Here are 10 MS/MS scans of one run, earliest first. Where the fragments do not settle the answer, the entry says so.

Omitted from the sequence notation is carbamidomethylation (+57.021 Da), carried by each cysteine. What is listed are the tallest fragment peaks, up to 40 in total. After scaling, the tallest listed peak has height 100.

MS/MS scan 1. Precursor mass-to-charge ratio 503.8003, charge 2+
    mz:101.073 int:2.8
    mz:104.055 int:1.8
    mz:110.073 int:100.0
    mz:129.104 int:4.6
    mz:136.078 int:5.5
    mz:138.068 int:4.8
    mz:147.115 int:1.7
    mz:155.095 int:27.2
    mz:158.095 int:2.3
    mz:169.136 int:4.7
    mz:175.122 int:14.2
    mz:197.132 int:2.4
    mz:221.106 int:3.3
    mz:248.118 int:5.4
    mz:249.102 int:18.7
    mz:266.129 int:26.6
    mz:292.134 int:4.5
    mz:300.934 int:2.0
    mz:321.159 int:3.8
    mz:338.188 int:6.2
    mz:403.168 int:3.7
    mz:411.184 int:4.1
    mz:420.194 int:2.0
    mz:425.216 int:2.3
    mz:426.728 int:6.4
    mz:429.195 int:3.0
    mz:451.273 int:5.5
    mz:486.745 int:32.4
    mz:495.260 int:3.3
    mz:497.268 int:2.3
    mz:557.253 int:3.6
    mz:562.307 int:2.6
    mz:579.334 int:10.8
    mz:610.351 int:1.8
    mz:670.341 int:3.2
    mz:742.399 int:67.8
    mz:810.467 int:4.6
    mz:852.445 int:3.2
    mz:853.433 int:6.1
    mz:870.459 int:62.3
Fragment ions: 101.073: Imm-Q | 110.073: Imm-H | 158.095: y1-17 | 169.136: a2 | 175.122: y1 | 197.132: b2 | 497.268: y4 | 610.351: y5 | 810.467: y7
Possible sequences:
  PVTVIGHQR | 50%
  something else | 50%
Precursor neutral mass: 1005.586 Da

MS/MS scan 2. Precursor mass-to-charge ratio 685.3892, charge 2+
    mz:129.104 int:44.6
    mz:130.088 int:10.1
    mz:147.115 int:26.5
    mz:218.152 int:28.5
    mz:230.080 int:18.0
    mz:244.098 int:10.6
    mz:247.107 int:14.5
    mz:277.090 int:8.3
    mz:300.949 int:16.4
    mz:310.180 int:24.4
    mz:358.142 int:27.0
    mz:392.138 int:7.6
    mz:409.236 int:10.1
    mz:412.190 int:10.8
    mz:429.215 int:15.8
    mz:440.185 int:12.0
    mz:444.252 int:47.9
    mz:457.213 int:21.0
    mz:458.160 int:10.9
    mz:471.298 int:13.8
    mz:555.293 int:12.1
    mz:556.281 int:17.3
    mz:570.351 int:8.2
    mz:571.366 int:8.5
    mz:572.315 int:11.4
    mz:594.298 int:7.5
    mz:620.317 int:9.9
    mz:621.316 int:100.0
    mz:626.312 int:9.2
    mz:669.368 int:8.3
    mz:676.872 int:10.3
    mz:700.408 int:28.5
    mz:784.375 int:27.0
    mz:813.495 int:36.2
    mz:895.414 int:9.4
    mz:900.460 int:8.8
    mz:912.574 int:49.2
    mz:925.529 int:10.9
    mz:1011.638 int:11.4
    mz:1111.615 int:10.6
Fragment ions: 129.104: y1-18 | 130.088: y1-17 | 147.115: y1 | 218.152: y2 | 230.080: b3 | 244.098: int(DQ) | 358.142: b4 | 429.215: a5 | 440.185: b5-17 | 444.252: y4 | 457.213: b5 | 555.293: y5-17 | 556.281: b6 | 570.351: y10(2+) | 572.315: y5 | 669.368: b7 | 700.408: y6 | 813.495: y7 | 912.574: y8 | 925.529: b9 | 1011.638: y9
Possible sequences:
  GGDQVVIKQPEAK via the M+1 peak | 99%
Share of listed intensity explained: 59% | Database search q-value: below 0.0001 | Precursor neutral mass: 1368.764 Da (M+1 peak) | Order not shown by the fragments: G1-D3, P10-E11

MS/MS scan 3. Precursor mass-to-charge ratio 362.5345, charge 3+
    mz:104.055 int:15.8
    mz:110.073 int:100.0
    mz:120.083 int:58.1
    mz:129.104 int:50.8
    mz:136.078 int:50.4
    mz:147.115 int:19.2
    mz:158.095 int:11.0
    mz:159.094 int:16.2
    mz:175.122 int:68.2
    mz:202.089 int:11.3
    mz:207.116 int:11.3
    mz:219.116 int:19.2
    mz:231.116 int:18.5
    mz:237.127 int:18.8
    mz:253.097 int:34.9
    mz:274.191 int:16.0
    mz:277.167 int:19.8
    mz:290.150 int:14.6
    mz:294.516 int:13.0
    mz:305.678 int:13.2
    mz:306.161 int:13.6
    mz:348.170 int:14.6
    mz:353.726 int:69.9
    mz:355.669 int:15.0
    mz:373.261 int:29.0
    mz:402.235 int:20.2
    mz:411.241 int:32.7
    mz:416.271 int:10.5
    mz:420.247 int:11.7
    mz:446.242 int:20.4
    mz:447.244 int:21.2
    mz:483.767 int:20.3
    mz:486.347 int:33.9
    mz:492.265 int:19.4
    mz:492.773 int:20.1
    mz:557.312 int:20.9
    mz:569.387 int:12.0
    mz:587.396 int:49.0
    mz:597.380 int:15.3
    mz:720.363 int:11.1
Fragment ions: nothing assigned
Possible sequences: no confident match
Precursor neutral mass: 1084.582 Da

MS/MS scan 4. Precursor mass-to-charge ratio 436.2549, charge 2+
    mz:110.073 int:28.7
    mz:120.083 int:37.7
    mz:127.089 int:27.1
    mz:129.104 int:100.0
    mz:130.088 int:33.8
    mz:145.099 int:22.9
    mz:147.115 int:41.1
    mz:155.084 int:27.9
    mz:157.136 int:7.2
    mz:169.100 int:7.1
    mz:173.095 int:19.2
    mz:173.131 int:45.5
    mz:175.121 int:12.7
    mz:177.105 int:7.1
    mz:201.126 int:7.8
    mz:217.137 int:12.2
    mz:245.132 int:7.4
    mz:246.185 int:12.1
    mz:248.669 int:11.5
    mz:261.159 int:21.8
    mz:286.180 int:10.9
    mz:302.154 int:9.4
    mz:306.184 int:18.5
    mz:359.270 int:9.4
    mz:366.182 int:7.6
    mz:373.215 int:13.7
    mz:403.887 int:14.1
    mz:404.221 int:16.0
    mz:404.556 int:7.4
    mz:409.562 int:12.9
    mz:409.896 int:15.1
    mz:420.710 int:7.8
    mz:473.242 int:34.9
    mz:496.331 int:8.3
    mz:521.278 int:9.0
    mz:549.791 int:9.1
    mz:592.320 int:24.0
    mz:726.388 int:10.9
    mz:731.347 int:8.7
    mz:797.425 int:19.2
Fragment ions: 129.104: y1-18 | 130.088: y1-17 | 145.099: a2 | 147.115: y1 | 155.084: b2-18 | 173.095: b2 | 261.159: y2 | 286.180: b3 | 473.242: y4
Possible sequences:
  TAIIPN(deam)NK | 90%
  TAIIPNN(deam)K | 10%
The peaks do not settle the modification site.
Precursor error: +16.2 ppm | Share of listed intensity explained: 41% | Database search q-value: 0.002 | Precursor neutral mass: 870.495 Da | Order not shown by the fragments: T1-A2, P5-N6

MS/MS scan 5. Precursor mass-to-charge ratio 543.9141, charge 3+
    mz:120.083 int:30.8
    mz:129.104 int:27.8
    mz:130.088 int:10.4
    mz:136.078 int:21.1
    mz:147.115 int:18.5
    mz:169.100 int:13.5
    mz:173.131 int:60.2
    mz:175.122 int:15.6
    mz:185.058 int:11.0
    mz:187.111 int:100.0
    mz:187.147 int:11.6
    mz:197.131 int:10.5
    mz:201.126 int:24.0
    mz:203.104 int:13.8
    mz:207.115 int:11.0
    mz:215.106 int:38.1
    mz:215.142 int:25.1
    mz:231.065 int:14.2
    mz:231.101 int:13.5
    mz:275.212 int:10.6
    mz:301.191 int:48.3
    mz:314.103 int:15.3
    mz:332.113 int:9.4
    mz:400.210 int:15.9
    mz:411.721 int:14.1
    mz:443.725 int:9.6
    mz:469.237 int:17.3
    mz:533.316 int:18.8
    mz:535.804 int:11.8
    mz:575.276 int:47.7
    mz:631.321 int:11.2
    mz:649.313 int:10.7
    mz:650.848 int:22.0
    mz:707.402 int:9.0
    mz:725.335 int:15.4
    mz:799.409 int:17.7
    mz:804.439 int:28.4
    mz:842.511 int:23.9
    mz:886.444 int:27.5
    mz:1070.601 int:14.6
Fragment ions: 120.083: Imm-F | 136.078: Imm-Y | 175.122: y1 | 231.065: b2 | 314.103: b3-18 | 332.113: b3 | 411.721: y7(2+) | 469.237: y8(2+) | 575.276: y10(2+)
Possible sequences:
  DDTFPDDYVGDGRR via the M+2 peak | 90%
Share of listed intensity explained: 21% | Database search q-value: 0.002 | Precursor neutral mass: 1628.720 Da (M+2 peak) | Order not shown by the fragments: P5-D6, Y8-R13

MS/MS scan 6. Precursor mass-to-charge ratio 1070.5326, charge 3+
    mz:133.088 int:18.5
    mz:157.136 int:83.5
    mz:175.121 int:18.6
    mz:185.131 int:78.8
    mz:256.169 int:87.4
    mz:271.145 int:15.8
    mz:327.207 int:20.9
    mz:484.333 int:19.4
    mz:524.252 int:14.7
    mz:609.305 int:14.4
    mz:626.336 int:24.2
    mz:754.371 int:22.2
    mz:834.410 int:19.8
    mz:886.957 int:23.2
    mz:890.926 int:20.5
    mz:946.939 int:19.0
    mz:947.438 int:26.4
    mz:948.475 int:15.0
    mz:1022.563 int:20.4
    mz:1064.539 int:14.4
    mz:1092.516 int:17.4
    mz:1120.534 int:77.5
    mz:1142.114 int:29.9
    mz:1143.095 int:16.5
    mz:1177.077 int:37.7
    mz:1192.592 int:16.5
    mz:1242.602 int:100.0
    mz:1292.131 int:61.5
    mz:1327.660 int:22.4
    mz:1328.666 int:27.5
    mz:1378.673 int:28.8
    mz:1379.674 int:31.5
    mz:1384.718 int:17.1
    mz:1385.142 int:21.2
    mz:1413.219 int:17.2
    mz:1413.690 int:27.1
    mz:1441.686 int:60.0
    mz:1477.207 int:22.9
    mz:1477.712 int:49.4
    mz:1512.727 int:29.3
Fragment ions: 157.136: a2 | 175.121: y1 | 185.131: b2 | 256.169: b3 | 327.207: b4 | 609.305: b8-17 | 626.336: b8 | 754.371: y13(2+) | 890.926: y16(2+) | 1022.563: y8 | 1120.534: y21(2+) | 1177.077: y22(2+) | 1242.602: y23(2+) | 1292.131: y24(2+) | 1327.660: y25(2+) | 1441.686: y28(2+) | 1477.207: y29(2+) | 1477.712: y29(2+) iso1 | 1512.727: y30(2+)
Possible sequences:
  AIAAGGNAVMLGSMLAGTDESPGDTEIYQGRR via the M+1 peak | 90%
Share of listed intensity explained: 66% | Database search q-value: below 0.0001 | Precursor neutral mass: 3208.576 Da (M+1 peak) | Order not shown by the fragments: A1-I2, G5-N7, G12-A16, G17-D19, E20-D24, T25-R31

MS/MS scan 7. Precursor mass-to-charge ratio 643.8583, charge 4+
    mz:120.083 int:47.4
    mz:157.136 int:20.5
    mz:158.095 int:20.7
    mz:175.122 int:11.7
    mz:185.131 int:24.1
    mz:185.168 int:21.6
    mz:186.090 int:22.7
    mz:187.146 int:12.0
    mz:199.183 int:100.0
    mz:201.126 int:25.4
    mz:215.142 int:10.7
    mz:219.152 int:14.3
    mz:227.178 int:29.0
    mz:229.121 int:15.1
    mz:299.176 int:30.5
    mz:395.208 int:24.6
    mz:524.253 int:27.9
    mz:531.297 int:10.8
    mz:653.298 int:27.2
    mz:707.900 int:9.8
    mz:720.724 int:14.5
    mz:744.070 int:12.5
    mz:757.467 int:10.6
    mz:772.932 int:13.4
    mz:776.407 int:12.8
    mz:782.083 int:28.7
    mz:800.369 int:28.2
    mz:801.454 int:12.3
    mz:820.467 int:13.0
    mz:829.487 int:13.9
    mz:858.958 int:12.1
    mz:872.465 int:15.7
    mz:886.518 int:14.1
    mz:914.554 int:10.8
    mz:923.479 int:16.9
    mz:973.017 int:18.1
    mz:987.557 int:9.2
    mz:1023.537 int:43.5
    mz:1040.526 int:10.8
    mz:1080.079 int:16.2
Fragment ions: 120.083: Imm-F | 157.136: int(AL-28) | 158.095: y1-17 | 175.122: y1 | 185.131: int(AL) | 186.090: int(NA) | 187.146: int(LT-28) | 199.183: a2 | 201.126: int(TV) | 215.142: int(LT) | 227.178: b2 | 229.121: int(VE) | 299.176: int(INA) | 395.208: y3 | 524.253: y4 | 653.298: y5 | 744.070: y19(3+) | 782.083: y20(3+) | 800.369: y6 | 829.487: b15(2+) | 858.958: y14(2+) | 923.479: y15(2+) | 973.017: y16(2+) | 1023.537: y17(2+) | 1080.079: y18(2+)
Possible sequences:
  IINALTVENHRPLVSIFEEGYR via the M+2 peak | 85%
  IIN(deam)ALTVENHRPLVSIFEEGYR via the M+1 peak | 10%
The 1 Da shift has two readings: isotope or deamidation.
Share of listed intensity explained: 77% | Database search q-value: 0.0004 | Precursor neutral mass: 2571.404 Da (M+2 peak) | Order not shown by the fragments: N9-S15, G20-Y21

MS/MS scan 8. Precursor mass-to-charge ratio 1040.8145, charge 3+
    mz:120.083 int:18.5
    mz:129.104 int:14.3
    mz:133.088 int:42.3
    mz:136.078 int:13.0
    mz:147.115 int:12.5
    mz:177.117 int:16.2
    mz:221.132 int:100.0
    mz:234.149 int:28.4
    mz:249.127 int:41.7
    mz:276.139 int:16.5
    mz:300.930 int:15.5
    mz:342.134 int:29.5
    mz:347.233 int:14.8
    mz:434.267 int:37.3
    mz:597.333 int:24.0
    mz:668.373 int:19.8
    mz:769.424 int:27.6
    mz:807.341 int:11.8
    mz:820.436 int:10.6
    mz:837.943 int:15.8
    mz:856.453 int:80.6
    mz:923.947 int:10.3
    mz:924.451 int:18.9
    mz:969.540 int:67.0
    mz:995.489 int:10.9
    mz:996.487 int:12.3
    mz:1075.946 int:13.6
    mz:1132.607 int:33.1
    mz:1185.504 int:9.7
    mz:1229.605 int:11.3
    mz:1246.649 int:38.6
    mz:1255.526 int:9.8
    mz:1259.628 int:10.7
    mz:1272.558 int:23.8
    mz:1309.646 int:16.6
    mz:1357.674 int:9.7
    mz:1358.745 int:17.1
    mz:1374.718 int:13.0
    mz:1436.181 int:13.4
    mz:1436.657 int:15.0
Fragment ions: 120.083: Imm-F | 129.104: y1-18 | 136.078: Imm-Y | 147.115: y1 | 221.132: a2 | 234.149: y2 | 249.127: b2 | 342.134: int(PED) | 347.233: y3 | 434.267: y4 | 597.333: y5 | 668.373: y6 | 769.424: y7 | 807.341: b14(2+) | 856.453: y8 | 923.947: y16(2+) | 924.451: y16(2+) iso1 | 969.540: y9 | 1132.607: y10 | 1246.649: y11 | 1255.526: b11-17 | 1272.558: b11 | 1357.674: y12-17 | 1374.718: y12
Possible sequences:
  TFSDTFEKDNSPEDMQNYLSTAYSLSK via the M+2 peak | 98%
Share of listed intensity explained: 74% | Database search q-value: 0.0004 | Precursor neutral mass: 3119.422 Da (M+2 peak) | Order not shown by the fragments: T1-F2, S3-S11, P12-D14

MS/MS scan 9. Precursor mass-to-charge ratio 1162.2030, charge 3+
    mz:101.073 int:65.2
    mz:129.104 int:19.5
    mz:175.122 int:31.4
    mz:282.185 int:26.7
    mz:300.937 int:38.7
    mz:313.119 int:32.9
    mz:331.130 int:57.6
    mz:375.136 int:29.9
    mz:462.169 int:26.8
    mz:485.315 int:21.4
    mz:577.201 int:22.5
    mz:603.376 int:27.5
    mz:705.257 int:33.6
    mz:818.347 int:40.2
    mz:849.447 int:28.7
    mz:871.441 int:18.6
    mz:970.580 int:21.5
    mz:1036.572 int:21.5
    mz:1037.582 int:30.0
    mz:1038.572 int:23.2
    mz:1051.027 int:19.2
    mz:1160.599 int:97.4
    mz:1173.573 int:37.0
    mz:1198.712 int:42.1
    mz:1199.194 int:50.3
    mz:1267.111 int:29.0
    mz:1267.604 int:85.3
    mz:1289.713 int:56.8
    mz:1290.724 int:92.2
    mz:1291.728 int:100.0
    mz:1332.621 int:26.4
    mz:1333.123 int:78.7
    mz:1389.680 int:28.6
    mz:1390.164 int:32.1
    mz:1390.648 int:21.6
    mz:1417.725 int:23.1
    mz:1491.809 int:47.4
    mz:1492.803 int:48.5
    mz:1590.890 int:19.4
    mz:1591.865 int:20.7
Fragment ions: 101.073: Imm-Q | 175.122: y1 | 313.119: b3-18 | 331.130: b3 | 375.136: int(QMD) | 462.169: b4 | 577.201: b5 | 603.376: y5 | 705.257: b6 | 818.347: b7 | 849.447: y7 | 1160.599: y10 | 1267.111: y22(2+) | 1267.604: y22(2+) iso1 | 1332.621: y23(2+) | 1333.123: y23(2+) iso1 | 1417.725: y12
Possible sequences:
  DSQMDQIMGMNMGADYYIEKPVDMDILMAR via the M+3 peak | 50%
  DSQMDQIMGMN(deam)MGADYYIEKPVDMDILMAR via the M+2 peak | 40%
The 1 Da shift has two readings: isotope or deamidation.
Precursor neutral mass: 3483.587 Da (M+3 peak)

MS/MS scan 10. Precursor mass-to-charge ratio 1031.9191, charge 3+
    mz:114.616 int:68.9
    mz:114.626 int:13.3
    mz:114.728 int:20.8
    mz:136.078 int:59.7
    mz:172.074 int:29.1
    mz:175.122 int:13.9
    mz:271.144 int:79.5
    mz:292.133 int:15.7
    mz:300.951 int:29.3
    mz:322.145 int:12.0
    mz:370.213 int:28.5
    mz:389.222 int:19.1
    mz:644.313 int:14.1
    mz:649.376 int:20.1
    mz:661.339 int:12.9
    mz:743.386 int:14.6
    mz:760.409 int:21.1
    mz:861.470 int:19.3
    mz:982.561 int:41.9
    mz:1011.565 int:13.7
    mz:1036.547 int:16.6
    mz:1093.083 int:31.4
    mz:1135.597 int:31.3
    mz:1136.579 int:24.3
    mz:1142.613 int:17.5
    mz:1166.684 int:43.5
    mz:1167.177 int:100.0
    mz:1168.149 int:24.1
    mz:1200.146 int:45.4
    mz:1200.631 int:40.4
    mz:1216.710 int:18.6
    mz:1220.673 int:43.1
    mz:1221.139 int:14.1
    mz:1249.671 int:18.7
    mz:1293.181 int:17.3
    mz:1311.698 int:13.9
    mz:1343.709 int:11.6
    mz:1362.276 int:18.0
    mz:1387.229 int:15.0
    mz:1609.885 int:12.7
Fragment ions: 136.078: Imm-Y | 172.074: b2 | 271.144: b3 | 370.213: b4 | 389.222: y5 | 644.313: b6-17 | 649.376: y7 | 661.339: b6 | 743.386: b7-17 | 760.409: b7 | 982.561: y10 | 1011.565: y20(2+) | 1609.885: y16
Possible sequences:
  GNVVYQVPTIGLQ(deam)LGELTNIPHVFIGAGGK via the M+1 peak | 55%
  GNVVYQVPTIGLQLGELTNIPHVFIGAGGK via the M+2 peak | 20%
  GNVVYQVPTIGLQLGELTN(deam)IPHVFIGAGGK via the M+1 peak | 10%
The 1 Da shift has two readings: isotope or deamidation.
Precursor neutral mass: 3092.735 Da (M+1 peak)

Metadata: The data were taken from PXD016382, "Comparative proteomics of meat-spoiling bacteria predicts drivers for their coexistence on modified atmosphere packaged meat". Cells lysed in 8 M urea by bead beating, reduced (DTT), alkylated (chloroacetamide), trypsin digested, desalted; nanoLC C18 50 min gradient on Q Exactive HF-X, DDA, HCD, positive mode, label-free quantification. The protease here was trypsin. Acquisition: HCD on Q Exactive HF-X.